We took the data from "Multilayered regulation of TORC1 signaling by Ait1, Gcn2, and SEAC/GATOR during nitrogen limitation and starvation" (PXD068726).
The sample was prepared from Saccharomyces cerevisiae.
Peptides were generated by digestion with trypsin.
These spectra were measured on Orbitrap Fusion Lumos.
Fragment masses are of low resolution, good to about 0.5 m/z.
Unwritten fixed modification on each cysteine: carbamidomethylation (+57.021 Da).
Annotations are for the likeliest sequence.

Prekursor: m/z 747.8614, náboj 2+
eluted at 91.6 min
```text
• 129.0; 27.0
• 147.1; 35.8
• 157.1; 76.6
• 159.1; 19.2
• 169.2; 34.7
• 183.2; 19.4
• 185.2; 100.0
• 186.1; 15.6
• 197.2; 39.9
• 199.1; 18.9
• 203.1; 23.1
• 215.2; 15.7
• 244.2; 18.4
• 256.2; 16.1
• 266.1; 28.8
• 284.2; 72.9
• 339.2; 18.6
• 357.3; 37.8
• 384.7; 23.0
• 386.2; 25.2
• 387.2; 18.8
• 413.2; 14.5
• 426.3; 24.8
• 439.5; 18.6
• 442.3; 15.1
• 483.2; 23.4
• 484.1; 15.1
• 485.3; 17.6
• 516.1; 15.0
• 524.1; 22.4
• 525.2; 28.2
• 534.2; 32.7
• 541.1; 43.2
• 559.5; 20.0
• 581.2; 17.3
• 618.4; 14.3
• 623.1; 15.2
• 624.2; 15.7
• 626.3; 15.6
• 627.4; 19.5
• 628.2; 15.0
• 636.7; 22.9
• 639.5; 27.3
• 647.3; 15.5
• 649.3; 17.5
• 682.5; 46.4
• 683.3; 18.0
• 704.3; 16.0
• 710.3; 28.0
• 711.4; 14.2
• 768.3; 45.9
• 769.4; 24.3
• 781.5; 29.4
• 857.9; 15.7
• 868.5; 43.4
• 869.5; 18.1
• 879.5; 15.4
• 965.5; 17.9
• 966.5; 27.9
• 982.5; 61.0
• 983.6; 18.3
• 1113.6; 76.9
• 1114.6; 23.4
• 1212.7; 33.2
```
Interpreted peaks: [(147.1, "y1"), (357.3, "y3"), (524.1, "y4"), (879.5, "y8"), (966.5, "y9"), (541.1, "y10++"), (704.3, "y13++"), (185.2, "b2"), (284.2, "b3"), (129.0, "y1-H2O"), (339.2, "y3-H2O"), (426.3, "y4-H3PO4"), (781.5, "y8-H3PO4"), (868.5, "y9-H3PO4"), (982.5, "y10-H3PO4"), (1113.6, "y11-H3PO4"), (1212.7, "y12-H3PO4"), (266.1, "b3-H2O"), (157.1, "a2"), (256.2, "a3"), (869.5, "y9-H3PO4 iso1"), (983.6, "y10-H3PO4 iso1"), (1114.6, "y11-H3PO4 iso1")]
Possible sequences:
1. SPVMNSAANVS[Phospho]PLK (99%)
Elemental formula: C60H104N17O23PS
Precursor error: +8.9 ppm
Share of listed intensity explained: 50%
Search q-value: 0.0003
Residues whose order the peaks leave open: A7-V10, P12-L13